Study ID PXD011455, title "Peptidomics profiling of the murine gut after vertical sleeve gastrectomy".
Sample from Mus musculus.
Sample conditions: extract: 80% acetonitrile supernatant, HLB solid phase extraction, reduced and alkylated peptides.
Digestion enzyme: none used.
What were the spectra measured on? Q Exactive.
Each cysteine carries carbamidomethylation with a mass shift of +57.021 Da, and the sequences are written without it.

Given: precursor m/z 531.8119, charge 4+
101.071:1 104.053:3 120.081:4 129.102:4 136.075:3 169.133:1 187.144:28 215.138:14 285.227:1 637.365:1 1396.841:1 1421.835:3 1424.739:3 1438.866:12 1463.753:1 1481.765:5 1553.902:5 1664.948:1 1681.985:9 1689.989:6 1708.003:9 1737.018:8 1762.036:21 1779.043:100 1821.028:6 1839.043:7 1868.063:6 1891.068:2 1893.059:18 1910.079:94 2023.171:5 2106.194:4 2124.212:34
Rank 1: TIMPKDIQLARRIRGERA
Assignment confidence: probable
Could also be: nothing close
Chemical formula: C90H162N32O25S; Share of listed intensity explained: 78%; Bond coverage: 6 of 17; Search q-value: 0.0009; Measured neutral mass: 2123.218 Da
Matched peaks:
101.071 imm Q
104.053 imm M
187.144 a2
215.138 b2
637.365 y16^3+
1421.835 y12-17
1438.866 y12
1553.902 y13
1664.948 y14-17
1681.985 y14
1779.043 y15
1893.059 y16-17
1910.079 y16
2023.171 y17
2124.212 precursor